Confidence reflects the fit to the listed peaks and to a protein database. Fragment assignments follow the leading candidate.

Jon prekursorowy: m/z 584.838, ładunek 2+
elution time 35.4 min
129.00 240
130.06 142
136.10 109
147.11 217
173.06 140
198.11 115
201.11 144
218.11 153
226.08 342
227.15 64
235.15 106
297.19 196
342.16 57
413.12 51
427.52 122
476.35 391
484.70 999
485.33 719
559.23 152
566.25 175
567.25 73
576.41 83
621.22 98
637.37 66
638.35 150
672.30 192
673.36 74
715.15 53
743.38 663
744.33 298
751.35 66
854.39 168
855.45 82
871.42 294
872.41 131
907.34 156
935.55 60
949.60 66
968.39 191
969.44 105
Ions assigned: y9^2 (484.70), y7 (743.38), y7 iso1 (744.33), y8 (871.42), y1-H2O (129.00), y1 (147.11), y6 (672.30), y9 (968.39), y8-NH3 (854.39), y2 (218.11), y5 (559.23), b2 (201.11), a2 (173.06), y8 iso1 (872.41), y9 iso1 (969.44), y8-NH3 iso1 (855.45), y6 iso1 (673.36)
Candidate: LSPQALNNIAK (99%)
Molecular formula: C51H89N15O16
Monoisotopic mass: 1167.6612 Da
Intensity explained: 55%
Backbone bonds with an ion: 7 of 10
Order not fixed by the main ion series: L1-S2, N7-I9

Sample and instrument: Sample: Xenopus laevis. Recorded for this sample: material: egg extract; extract: biotinylated H3.3 N-terminal tail peptide pull-down, streptavidin beads. For digestion, trypsin was used. Instrument: Orbitrap Fusion, HCD. Expect fragment mass errors of up to 0.5 m/z.